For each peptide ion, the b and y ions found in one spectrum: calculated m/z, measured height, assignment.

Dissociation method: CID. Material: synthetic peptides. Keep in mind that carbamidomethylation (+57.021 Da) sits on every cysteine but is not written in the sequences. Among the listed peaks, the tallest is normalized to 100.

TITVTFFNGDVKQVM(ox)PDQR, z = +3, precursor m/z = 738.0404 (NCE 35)
215.14	1	b2
258.13	1	y4(2+)
303.18	5	y2
316.19	3	b3
331.65	1	y5(2+)
381.18	1	y6(2+)
415.26	3	b4
418.20	1	y3
445.21	1	y7(2+)
509.26	3	y8(2+)
515.26	5	y4
516.30	4	b5
558.80	5	y9(2+)
616.31	2	y10(2+)
644.82	2	y11(2+)
662.29	5	y5
662.35	5	b12(2+)
663.37	5	b6
701.84	9	y12(2+)
726.38	5	b13(2+)
761.36	2	y6
775.38	20	y13(2+)
775.91	20	b14(2+)
810.44	1	b7
848.91	28	y14(2+)
849.43	28	b15(2+)
889.42	3	y7
899.43	52	y15(2+)
924.48	1	b8
948.97	17	y16(2+)
955.47	2	b17(2+)
981.50	1	b9
999.49	100	y17(2+)
1017.51	1	y8
1019.50	1	b18(2+)
1096.53	1	b10
1116.58	1	y9
1195.60	1	b11
1231.61	1	y10
1288.63	1	y11
1323.69	1	b12
1451.75	1	b13
1550.82	1	b14
1696.81	1	y14
1697.86	1	b15

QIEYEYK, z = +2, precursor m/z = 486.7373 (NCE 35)
147.11	4	y1
242.15	10	b2
310.18	78	y2
366.17	13	y5(2+)
371.19	2	b3
439.22	79	y3
534.26	1	b4
602.28	100	y4
663.30	16	b5
731.32	52	y5
826.36	1	b6
844.41	2	y6

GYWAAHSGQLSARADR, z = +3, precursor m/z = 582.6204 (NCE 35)
175.12	10	y1
181.10	1	y3(2+)
221.09	3	b2
259.15	1	y4(2+)
290.15	2	y2
294.66	1	y5(2+)
338.18	2	y6(2+)
361.18	3	y3
387.17	2	b7(2+)
394.72	1	y7(2+)
407.17	18	b3
458.75	2	y8(2+)
478.21	16	b4
487.26	16	y9(2+)
517.28	4	y4
530.78	40	y10(2+)
536.25	3	b10(2+)
549.25	17	b5
588.32	1	y5
599.31	95	y11(2+)
615.29	1	b12(2+)
634.83	100	y12(2+)
670.34	58	y13(2+)
675.35	2	y6
686.30	10	b6
693.34	3	b13(2+)
763.38	58	y14(2+)
773.34	13	b7
786.37	44	b15(2+)
788.44	3	y7
830.36	1	b8
916.50	1	y8
958.42	1	b9
973.52	1	y9
1060.55	1	y10
1071.50	1	b10
1197.61	1	y11
1229.57	1	b12

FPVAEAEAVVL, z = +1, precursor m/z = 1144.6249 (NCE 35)
344.20	1	b3
401.28	1	y4
415.23	2	b4
530.32	1	y5
544.28	4	b5
601.36	1	y6
615.31	5	b6
730.40	1	y7
744.36	9	b7
801.44	1	y8
815.39	23	b8
900.50	1	y9
914.46	100	b9
997.56	1	y10
1013.53	89	b10

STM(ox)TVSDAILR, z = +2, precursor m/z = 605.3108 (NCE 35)
175.12	1	y1
189.09	1	b2
288.20	9	y2
294.18	1	y5(2+)
336.12	2	b3
387.23	1	y7(2+)
401.29	7	y3
437.17	5	b4
472.32	7	y4
511.27	40	y9(2+)
536.24	21	b5
561.79	3	y10(2+)
587.35	32	y5
623.27	3	b6
674.38	100	y6
738.30	2	b7
773.45	18	y7
809.33	3	b8
874.50	24	y8
922.42	7	b9
1021.53	5	y9
1035.50	6	b10